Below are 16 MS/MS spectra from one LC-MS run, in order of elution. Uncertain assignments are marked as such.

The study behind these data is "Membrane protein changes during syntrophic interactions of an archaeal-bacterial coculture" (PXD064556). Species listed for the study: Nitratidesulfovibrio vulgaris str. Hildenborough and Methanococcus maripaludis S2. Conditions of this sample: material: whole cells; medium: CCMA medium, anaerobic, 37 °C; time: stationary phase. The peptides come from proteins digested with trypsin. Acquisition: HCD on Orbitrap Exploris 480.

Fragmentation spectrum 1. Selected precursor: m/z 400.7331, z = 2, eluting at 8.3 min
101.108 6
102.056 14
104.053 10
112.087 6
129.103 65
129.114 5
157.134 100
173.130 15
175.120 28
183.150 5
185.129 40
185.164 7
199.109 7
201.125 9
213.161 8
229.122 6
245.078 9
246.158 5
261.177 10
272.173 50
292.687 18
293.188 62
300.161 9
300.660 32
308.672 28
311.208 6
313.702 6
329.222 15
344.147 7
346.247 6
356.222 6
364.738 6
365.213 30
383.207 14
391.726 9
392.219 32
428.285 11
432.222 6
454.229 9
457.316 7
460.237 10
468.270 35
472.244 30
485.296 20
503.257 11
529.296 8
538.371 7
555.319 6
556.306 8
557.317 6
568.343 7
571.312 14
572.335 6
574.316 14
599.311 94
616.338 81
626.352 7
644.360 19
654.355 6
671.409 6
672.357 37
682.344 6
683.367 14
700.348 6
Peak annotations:
175.12  y1
272.17  y2
485.30  y4
616.34  y5
308.67  y5++
365.21  y6++
185.13  b2
529.30  b5
626.35  b6
468.27  y4-NH3
599.31  y5-NH3
300.16  y5-NH3++
157.13  a2
391.73  prec-H2O++
392.22  prec-NH3++
104.05  M immonium
112.09  R-NH3 immonium
129.11  R immonium
Putative IDs:
- AIMGRPR | 0.70

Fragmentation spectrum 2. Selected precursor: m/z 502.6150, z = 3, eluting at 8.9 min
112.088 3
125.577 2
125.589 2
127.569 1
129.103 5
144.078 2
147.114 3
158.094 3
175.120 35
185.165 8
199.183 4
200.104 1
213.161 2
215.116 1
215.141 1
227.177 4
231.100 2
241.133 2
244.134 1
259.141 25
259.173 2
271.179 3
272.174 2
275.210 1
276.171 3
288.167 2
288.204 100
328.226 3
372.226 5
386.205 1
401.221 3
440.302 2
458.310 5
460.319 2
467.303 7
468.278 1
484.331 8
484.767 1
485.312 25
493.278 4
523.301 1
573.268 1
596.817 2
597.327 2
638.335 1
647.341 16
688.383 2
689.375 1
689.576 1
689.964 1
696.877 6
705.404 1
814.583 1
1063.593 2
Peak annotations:
147.11  y1
275.21  y2
705.40  y5
1063.59  y8
596.82  y9++
647.34  y10++
696.88  y11++
213.16  b2
401.22  b7++
129.10  y1-H2O
259.14  y4-H2O++
688.38  y5-NH3
523.30  y8-H2O++
638.34  y10-H2O++
185.17  a2
Putative IDs:
- IVTEETKK[Acetyl]EMKK | 0.85
- IVTEETKKEMK[Acetyl]K | 0.05
The site of the modification is ambiguous.
Calculated monoisotopic mass: 1504.8171 Da
Precursor mass error: +4.0 ppm
Matched intensity: 24%

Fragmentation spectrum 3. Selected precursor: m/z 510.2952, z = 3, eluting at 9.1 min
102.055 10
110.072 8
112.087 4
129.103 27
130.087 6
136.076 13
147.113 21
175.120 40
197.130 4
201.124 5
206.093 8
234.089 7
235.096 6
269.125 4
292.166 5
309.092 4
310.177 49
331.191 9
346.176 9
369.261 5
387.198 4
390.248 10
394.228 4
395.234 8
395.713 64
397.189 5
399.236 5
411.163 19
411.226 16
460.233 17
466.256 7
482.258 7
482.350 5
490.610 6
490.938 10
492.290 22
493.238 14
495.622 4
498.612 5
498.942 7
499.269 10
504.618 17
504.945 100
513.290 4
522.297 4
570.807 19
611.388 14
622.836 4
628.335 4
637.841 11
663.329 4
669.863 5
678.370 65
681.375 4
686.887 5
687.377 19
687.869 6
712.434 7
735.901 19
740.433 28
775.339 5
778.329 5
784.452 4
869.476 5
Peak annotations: no ion series assigned
Putative IDs: no reliable match

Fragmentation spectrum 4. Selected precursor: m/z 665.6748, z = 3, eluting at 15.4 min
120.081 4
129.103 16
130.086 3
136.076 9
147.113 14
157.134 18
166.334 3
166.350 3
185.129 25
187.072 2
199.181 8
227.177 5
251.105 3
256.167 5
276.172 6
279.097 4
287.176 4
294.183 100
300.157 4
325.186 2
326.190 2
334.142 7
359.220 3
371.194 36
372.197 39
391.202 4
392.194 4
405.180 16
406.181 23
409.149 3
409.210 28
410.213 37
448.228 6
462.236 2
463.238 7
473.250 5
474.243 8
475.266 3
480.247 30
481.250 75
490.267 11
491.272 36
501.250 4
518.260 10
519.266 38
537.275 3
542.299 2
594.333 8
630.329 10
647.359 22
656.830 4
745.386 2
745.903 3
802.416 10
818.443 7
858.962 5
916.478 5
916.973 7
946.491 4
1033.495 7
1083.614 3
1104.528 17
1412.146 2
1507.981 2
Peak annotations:
475.27  y4
818.44  y7
1083.61  y9
542.30  y9++
745.39  y12++
802.42  y13++
858.96  y14++
916.48  y15++
279.10  b2
251.11  a2
136.08  Y immonium
916.97  y15++ 13C
Putative IDs:
- YDINDYKHKTELTAQR | 0.90
Calculated monoisotopic mass: 1993.9858 Da
Precursor mass error: +8.4 ppm
Matched intensity: 8%

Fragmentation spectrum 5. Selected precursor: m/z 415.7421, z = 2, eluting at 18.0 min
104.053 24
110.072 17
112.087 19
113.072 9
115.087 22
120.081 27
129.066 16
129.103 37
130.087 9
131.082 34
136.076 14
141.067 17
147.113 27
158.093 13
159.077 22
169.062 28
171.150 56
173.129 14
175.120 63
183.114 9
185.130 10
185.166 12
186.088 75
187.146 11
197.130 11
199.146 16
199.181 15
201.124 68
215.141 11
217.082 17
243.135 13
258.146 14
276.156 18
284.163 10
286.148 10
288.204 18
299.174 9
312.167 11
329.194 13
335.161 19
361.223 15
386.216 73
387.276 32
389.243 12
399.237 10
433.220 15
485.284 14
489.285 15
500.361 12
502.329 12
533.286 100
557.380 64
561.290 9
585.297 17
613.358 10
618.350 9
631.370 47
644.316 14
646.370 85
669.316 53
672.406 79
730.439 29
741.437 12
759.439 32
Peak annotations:
175.12  y1
288.20  y2
387.28  y3
500.36  y4
557.38  y5
672.41  y6
759.44  y7
159.08  b2
158.09  y1-NH3
141.07  b2-H2O
131.08  a2
112.09  R-NH3 immonium
Putative IDs:
- ASDGLVLR | 0.99
Calculated monoisotopic mass: 829.4658 Da
Precursor mass error: +4.7 ppm
Matched intensity: 25%

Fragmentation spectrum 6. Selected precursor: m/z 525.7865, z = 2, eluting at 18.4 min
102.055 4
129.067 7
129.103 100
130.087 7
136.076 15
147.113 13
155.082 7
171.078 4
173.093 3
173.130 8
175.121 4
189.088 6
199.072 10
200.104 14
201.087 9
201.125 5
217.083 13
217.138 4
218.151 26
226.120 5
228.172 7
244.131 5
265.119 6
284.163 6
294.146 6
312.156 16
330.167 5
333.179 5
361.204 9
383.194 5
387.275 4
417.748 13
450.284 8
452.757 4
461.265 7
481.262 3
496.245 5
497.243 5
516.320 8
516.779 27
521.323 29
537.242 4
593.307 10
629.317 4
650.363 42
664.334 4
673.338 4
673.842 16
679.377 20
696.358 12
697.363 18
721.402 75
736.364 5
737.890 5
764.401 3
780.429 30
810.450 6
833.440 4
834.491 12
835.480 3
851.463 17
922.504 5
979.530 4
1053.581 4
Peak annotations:
147.11  y1
450.28  y3
521.32  y4
650.36  y5
721.40  y6
361.20  y6++
834.49  y7
417.75  y7++
461.27  y8++
217.08  b2
330.17  b3
129.10  y1-H2O
130.09  y1-NH3
199.07  b2-H2O
312.16  b3-H2O
383.19  b4-H2O
102.06  a1
189.09  a2
516.78  prec-H2O++
173.09  int AE-CO
173.13  int SI-CO
201.09  int AE
201.13  int SI
Putative IDs:
- ESIAEAFRK | 0.98
Calculated monoisotopic mass: 1049.5506 Da
Precursor mass error: +7.5 ppm
Matched intensity: 57%

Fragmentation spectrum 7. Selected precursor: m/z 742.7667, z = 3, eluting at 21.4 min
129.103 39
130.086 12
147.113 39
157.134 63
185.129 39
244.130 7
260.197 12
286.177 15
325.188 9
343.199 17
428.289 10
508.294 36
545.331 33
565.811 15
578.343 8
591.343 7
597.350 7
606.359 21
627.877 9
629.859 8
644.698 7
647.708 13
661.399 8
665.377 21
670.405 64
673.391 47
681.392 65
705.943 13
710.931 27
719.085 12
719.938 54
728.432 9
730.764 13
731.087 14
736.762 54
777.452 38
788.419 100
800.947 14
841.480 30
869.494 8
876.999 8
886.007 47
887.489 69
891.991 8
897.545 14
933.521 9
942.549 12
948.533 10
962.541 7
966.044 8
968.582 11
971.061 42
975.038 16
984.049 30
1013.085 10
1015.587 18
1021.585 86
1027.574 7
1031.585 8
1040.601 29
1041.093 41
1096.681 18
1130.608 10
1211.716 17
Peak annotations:
147.11  y1
260.20  y2
933.52  b16++
984.05  b17++
1040.60  b18++
129.10  y1-H2O
130.09  y1-NH3
670.41  y6-H2O
975.04  b17-H2O++
1031.59  b18-H2O++
736.76  prec-H2O+++
1041.09  b18++ 13C
Putative IDs:
- K[Acetyl]QISDLKEGDIIRDIVTIK | 0.10
- AIQELGNESKKINEVTVLIK | 0.10
- KQISDLK[Acetyl]EGDIIRDIVTIK | 0.10

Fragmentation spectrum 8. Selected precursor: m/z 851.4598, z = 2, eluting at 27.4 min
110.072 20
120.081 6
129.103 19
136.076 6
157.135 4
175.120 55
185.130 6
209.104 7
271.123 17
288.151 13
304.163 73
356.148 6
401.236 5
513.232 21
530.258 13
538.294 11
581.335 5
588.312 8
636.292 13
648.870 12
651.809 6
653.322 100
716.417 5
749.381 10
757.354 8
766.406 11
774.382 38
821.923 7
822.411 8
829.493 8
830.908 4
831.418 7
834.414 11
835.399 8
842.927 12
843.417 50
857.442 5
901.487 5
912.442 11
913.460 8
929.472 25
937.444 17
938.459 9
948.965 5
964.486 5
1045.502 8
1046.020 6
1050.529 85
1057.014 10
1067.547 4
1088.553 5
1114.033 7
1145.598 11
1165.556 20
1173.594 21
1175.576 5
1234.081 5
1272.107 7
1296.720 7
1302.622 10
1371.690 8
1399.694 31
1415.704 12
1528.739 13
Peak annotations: no ion series assigned
Putative IDs: unidentified

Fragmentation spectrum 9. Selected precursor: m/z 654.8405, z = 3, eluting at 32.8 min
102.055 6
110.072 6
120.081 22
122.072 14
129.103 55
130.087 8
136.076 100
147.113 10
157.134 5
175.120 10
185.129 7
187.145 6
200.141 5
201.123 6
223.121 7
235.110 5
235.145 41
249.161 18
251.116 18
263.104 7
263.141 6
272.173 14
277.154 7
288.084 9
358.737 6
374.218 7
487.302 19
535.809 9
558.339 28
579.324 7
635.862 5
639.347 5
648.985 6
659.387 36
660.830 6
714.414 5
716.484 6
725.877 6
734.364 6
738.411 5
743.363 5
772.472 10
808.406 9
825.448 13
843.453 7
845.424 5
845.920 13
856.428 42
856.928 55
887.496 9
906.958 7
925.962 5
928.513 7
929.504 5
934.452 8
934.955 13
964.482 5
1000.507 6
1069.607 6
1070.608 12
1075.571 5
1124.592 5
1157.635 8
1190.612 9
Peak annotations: no ion series assigned
Putative IDs: unidentified

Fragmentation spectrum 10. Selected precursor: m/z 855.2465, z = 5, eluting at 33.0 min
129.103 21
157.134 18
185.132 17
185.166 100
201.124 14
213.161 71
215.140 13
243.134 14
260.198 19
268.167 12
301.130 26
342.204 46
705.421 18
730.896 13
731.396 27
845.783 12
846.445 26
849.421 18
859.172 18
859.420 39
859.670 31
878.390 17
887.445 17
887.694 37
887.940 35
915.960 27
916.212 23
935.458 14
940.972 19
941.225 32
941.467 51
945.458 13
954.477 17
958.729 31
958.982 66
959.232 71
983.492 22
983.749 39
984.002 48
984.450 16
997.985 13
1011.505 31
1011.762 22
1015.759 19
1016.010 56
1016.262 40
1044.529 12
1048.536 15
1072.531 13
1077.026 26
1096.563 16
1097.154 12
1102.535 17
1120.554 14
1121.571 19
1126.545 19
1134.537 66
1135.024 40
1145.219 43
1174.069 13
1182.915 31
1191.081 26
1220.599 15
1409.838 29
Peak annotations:
260.20  y2
935.46  y8
878.39  y15++
1102.54  y28+++
1145.22  y30+++
1182.92  y31+++
1220.60  y32+++
213.16  b2
342.20  b3
129.10  y1-H2O
185.17  a2
268.17  int LPG
Putative IDs:
- VLEVATLLGATILEKHFSHDKTLPGNDHYHAMDKDDLK | 0.60

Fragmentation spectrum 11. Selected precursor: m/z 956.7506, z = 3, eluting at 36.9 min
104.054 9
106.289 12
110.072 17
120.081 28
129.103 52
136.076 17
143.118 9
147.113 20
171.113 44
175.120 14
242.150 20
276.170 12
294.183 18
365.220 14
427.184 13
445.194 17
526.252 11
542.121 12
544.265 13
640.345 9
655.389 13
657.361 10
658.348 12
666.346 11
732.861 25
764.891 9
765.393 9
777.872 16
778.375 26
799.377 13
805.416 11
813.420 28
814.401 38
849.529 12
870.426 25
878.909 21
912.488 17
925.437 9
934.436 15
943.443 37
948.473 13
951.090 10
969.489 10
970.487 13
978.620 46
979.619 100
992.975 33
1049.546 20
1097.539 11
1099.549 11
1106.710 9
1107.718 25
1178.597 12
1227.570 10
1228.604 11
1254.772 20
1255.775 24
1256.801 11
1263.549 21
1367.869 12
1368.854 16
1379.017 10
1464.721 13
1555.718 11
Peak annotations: no ion series assigned
Putative IDs: no confident match

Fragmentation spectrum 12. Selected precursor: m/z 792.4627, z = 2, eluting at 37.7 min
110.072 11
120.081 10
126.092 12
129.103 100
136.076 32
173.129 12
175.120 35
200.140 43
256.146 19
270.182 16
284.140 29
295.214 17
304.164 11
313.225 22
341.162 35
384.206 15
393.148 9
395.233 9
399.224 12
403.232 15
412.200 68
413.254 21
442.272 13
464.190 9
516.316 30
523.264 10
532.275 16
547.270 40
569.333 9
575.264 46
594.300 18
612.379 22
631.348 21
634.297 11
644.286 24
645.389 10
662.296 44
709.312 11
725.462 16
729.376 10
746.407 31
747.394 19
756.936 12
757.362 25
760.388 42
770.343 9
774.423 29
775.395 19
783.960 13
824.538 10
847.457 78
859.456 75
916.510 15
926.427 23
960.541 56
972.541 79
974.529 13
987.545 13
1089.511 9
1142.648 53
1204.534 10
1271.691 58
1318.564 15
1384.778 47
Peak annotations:
175.12  y1
304.16  y2
403.23  y3
516.32  y4
631.35  y5
760.39  y6
859.46  y7
972.54  y8
1142.65  y9
1271.69  y10
1384.78  y11
756.94  y12++
200.14  b2
313.23  b3
442.27  b4
612.38  b5
725.46  b6
295.21  b3-H2O
126.09  K(ac)-NH3 immonium
Putative IDs:
- AKLEK[Acetyl]LVEDLVER | 0.99
Calculated monoisotopic mass: 1582.8930 Da
Precursor mass error: +11.2 ppm
Matched intensity: 38%

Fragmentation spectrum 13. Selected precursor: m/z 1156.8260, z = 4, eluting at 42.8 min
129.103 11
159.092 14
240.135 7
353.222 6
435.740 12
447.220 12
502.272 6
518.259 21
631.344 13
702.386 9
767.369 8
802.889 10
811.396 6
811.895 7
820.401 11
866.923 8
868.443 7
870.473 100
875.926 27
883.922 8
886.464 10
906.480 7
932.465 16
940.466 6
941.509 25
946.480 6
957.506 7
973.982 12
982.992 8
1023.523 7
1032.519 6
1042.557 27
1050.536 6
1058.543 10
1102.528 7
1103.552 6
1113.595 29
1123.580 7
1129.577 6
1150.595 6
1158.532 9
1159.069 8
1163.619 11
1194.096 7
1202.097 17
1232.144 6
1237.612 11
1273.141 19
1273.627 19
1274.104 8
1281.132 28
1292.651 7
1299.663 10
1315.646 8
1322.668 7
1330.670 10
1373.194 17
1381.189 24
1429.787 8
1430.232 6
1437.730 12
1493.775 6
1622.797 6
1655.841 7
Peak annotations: no ion series assigned
Putative IDs: unassigned

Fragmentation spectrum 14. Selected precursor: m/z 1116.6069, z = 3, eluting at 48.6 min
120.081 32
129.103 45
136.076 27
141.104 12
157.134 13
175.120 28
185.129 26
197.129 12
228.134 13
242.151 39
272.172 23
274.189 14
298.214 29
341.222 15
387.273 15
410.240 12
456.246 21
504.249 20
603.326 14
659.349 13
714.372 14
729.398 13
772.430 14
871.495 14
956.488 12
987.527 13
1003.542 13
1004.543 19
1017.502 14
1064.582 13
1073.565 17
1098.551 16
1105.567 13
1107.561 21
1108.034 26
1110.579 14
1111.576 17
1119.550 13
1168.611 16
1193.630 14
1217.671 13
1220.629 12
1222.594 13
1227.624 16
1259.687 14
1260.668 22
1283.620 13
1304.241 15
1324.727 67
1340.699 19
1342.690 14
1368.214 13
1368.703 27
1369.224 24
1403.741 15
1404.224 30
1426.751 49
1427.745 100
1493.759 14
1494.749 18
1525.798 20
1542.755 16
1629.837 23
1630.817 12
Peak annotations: no ion series assigned
Putative IDs: no peptide assigned

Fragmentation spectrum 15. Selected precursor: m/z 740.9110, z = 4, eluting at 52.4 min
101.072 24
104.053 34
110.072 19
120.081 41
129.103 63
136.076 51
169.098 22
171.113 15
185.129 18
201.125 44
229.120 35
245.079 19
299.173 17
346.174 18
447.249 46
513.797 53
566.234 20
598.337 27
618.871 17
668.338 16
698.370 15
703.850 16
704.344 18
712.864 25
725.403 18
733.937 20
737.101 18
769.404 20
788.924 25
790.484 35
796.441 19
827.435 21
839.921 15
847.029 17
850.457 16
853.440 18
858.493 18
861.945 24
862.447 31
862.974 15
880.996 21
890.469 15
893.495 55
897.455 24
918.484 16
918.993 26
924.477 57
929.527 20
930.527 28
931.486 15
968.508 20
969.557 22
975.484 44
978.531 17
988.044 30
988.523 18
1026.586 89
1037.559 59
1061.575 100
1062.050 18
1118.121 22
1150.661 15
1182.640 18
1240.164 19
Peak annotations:
598.34  y4
858.49  y6
929.53  y7
1026.59  y8
513.80  y8++
862.97  y14++
171.11  b2
299.17  b3
861.95  b16++
918.48  b17++
853.44  b16-NH3++
101.07  Q immonium
110.07  H immonium
120.08  F immonium
136.08  Y immonium
862.45  b16++ 13C
918.99  b17++ 13C
Putative IDs:
- LGQPPAVLHAHDWQTALVPAFLYFLR | 0.90
Calculated monoisotopic mass: 2959.5861 Da
Precursor mass error: +9.7 ppm
Matched intensity: 28%

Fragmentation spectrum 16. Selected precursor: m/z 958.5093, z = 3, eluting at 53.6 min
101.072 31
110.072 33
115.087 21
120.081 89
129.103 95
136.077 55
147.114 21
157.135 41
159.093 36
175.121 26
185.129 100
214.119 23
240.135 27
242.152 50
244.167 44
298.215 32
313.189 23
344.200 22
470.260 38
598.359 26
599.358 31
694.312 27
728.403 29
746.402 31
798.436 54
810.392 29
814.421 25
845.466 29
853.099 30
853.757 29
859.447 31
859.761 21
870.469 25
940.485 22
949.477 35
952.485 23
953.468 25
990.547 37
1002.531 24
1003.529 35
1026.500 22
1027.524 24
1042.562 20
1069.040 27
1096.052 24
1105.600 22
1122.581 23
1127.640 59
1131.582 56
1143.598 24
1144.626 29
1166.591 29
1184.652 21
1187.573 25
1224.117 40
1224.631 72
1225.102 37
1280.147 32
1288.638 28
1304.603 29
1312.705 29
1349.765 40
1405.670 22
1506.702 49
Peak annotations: no ion series assigned
Putative IDs: none found